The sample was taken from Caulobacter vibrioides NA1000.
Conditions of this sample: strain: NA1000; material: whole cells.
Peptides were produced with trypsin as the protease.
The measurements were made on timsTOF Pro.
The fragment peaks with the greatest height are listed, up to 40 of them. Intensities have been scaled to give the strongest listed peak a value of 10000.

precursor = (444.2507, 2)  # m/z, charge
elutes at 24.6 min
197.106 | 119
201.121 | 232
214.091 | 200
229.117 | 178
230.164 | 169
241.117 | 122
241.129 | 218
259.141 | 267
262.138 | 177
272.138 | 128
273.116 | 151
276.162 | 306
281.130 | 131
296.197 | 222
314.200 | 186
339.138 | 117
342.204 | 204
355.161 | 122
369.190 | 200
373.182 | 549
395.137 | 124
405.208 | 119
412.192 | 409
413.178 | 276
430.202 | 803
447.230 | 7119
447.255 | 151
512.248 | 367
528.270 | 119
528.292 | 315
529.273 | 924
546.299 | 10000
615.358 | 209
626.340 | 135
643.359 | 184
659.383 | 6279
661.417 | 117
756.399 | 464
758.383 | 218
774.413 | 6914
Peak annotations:
* 276.162 = y2 +TR
* 447.230 = y4 +GN
* 546.299 = y5 +V
* 659.383 = y6 +I
* 774.413 = y7 +D
* 229.117 = b2 +ID
* 342.204 = b3 +I
* 259.141 = y2-NH3
* 373.182 = y3-NH3
* 430.202 = y4-NH3
* 528.292 = y5-H2O
* 529.273 = y5-NH3
* 756.399 = y7-H2O
* 201.121 = a2
Suggested sequence: IDIVGNTR (0.99)
Elemental formula: C37H66N12O13
Cleavages seen: 5 of 7
Precursor neutral mass: 886.487 Da
Stretches of unproven order: G5-N6, T7-R8